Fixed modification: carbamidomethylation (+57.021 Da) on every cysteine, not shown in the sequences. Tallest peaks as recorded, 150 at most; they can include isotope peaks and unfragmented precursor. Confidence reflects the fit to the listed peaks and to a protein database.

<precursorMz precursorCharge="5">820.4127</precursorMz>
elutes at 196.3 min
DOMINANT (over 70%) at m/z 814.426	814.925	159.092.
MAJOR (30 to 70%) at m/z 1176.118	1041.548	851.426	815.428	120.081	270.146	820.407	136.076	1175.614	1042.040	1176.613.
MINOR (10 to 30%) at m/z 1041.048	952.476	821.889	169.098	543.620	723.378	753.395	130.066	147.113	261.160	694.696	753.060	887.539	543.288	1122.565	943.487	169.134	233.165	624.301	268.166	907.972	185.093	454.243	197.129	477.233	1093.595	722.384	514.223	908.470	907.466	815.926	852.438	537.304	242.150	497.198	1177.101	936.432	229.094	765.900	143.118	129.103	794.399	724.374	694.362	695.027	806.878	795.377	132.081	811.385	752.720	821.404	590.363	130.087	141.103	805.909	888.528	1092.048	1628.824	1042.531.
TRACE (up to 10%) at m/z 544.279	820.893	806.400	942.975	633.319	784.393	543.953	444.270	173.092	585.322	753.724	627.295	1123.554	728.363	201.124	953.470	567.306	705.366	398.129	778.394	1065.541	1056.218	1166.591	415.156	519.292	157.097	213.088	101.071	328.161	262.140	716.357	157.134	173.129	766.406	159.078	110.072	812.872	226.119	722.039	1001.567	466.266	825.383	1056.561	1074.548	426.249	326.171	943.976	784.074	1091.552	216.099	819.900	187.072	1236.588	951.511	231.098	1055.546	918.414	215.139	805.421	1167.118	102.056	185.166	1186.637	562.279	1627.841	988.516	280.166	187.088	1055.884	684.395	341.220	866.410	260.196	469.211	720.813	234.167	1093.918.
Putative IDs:
1. LFATEATSDWLN[+0.9840]ANNVPATPVAWPSQEGQNPSLSSIRK (unlikely, 35%)
2. LFATEATSDWLNAN[+0.9840]NVPATPVAWPSQEGQNPSLSSIRK (unlikely, 25%)
3. LFATEATSDWLNANN[+0.9840]VPATPVAWPSQEGQNPSLSSIRK (unlikely, 25%)
The peaks do not settle the modification site.
Species: Homo sapiens
Assigned peaks (top candidate): 147.113 [y1], 590.363 [y5], 887.539 [y8], 444.270 [y8^2+], 1001.567 [y9], 722.384 [y13^2+], 765.900 [y14^2+], 1627.841 [y15], 814.426 [y15^2+], 543.288 [y15^3+], 907.466 [y16^2+], 942.975 [y17^2+], 1041.048 [y19^2+], 694.362 [y19^3+], 1175.614 [y22^2+], 784.074 [y22^3+], 261.160 [b2], 633.319 [b6], 936.432 [b9], 129.103 [y1-H2O], 130.087 [y1-NH3], 585.322 [y11-NH3^2+], 805.421 [y15-H2O^2+], 805.909 [y15-NH3^2+], 544.279 [b5-H2O], 716.357 [b7-H2O], 918.414 [b9-H2O], 233.165 [a2], 820.407 [precursor^5+], 268.166 [internal-VPA], 270.146 [internal-PAT], 328.161 [internal-NNV], 415.156 [internal-N[+0.9840]ANN], 454.243 [internal-PVAW], 466.266 [internal-PATPV], 537.304 [internal-PATPVA], 101.071 [imm Q], 102.056 [imm E], 120.081 [imm F], 159.092 [imm W], 234.167 [a2 iso1], 543.620 [y15^3+ iso1], 543.953 [y15^3+ iso2], 694.696 [y19^3+ iso1], 695.027 [y19^3+ iso2], 766.406 [y14^2+ iso1], 814.925 [y15^2+ iso1], 815.428 [y15^2+ iso2], 815.926 [y15^2+ iso3], 907.972 [y16^2+ iso1], 908.470 [y16^2+ iso2], 1041.548 [y19^2+ iso1], 1176.118 [y22^2+ iso1], 1176.613 [y22^2+ iso2]

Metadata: Species: Homo sapiens. Digestion was done with trypsin. Method used for fragmentation: HCD.